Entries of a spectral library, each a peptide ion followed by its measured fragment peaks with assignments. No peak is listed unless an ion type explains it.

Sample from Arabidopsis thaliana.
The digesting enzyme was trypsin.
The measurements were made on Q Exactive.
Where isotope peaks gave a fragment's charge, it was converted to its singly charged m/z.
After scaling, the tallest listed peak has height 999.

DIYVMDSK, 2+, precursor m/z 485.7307
(129.102, 66) = y1-H2O
(130.086, 12) = y1-NH3
(136.076, 301) = Imm-Y
(147.113, 23) = y1
(201.123, 999) = a2
(216.134, 21) = y2-H2O
(229.118, 104) = b2
(234.145, 265) = y2
(235.144, 178) = internal YV-CO
(263.139, 95) = internal YV
(349.171, 108) = y3
(462.202, 43) = y4-H2O
(480.212, 305) = y4
(509.207, 39) = internal YVMD
(579.280, 219) = y5
(724.332, 14) = y6-H2O
(742.343, 597) = y6
Est. probability: 99%

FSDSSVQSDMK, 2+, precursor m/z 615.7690
(120.081, 865) = Imm-F
(147.113, 46) = y1
(207.112, 564) = a2
(235.107, 149) = b2
(278.153, 83) = y2
(332.124, 43) = b3-H2O
(350.132, 52) = b3
(393.180, 47) = y3
(480.211, 341) = y4
(608.268, 301) = y5
(707.338, 213) = y6
(794.369, 424) = y7
(881.399, 528) = y8
(996.428, 999) = y9
(1083.460, 726) = y10
Est. probability: 99%